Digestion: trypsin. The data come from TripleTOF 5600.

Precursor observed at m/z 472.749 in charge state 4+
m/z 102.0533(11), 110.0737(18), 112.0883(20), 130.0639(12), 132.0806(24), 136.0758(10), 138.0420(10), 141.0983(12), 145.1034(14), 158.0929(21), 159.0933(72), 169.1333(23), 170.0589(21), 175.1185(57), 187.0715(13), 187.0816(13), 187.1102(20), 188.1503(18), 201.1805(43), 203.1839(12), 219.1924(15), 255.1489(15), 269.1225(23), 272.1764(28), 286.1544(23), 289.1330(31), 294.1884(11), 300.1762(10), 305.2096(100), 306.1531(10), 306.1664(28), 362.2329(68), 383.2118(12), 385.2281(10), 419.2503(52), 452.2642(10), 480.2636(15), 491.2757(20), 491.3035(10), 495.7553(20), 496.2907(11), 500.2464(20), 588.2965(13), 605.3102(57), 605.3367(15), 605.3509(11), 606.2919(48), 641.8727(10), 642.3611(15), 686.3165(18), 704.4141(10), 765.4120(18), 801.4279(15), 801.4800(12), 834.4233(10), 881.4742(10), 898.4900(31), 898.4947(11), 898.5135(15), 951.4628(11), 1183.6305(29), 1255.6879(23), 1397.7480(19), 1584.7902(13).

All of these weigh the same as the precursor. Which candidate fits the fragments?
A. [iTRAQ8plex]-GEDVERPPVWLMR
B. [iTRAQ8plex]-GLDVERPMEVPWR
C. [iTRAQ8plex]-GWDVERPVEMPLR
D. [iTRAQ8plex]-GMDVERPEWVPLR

A fits best. For the b and y ions, the match counts are 11 for A, 2 for B, 2 for C and 2 for D.

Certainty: 0.99
Ions assigned: 305.2096 = intact tag, 159.0933 = immonium W, 362.2329 = b1, 175.1185 = y1, 419.2503 = y3, 606.2919 = b3, 289.1330 = y2-NH3, 1183.6305 = y9, 158.0929 = y1-NH3, 500.2464 = int. DVER, 495.7553 = b6++, 112.0883 = immonium R-NH3, 491.2757 = b2, 1397.7480 = y11, 642.3611 = b9++, 588.2965 = b3-H2O, 102.0533 = immonium E, 898.4947 = y7, 496.2907 = int. PVWL, 834.4233 = b5, 881.4742 = y7-NH3